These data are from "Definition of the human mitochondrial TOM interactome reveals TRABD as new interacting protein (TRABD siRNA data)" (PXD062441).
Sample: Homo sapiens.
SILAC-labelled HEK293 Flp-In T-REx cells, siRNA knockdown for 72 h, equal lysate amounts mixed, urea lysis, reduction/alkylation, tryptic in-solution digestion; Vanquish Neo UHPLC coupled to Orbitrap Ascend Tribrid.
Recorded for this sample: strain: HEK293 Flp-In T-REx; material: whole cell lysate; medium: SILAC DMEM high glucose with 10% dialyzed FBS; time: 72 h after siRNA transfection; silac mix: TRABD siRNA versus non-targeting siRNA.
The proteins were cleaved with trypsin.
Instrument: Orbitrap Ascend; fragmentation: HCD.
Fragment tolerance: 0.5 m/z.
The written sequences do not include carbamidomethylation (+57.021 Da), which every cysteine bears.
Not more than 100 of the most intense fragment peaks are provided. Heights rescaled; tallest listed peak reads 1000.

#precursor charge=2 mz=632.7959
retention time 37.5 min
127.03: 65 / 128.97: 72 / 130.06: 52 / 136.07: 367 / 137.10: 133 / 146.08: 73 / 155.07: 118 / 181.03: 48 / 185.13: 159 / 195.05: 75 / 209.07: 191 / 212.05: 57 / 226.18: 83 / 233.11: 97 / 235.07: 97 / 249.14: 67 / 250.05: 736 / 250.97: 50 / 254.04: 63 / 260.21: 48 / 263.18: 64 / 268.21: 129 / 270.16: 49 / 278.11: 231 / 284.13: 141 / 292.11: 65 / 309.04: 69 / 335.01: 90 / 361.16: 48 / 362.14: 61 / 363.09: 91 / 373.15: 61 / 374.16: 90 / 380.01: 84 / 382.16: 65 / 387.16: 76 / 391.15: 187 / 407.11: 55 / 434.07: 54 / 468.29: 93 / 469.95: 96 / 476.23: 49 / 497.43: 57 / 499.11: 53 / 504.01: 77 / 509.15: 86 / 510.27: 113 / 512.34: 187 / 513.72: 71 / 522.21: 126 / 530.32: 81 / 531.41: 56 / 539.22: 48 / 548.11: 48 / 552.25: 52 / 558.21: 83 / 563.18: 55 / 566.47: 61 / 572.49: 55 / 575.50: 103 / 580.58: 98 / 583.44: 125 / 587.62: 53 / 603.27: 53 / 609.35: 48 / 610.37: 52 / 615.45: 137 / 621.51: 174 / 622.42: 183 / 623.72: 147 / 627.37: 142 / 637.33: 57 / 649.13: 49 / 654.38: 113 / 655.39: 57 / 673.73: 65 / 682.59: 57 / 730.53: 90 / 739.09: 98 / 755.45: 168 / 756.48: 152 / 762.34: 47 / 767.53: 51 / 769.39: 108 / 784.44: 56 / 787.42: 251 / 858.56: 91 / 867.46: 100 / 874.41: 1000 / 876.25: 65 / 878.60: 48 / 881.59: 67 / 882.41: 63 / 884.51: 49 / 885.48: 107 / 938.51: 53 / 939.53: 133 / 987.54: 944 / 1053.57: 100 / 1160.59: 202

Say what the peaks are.
185.13 y1 +R(+10.01); 284.13 y2 +V; 512.34 y4 +VE; 627.37 y5 +D; 787.42 y6 +C; 874.41 y7 +S; 987.54 y8 +L; 278.11 b2 +NY; 391.15 b3 +L; 609.35 y5-H2O; 769.39 y6-H2O; 260.21 b2-H2O; 373.15 b3-H2O; 374.16 b3-NH3; 250.05 a2; 623.72 precursor-H2O^2; 136.07 immonium Y

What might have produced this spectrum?
NYLSCDVEVR(+10.01) 99%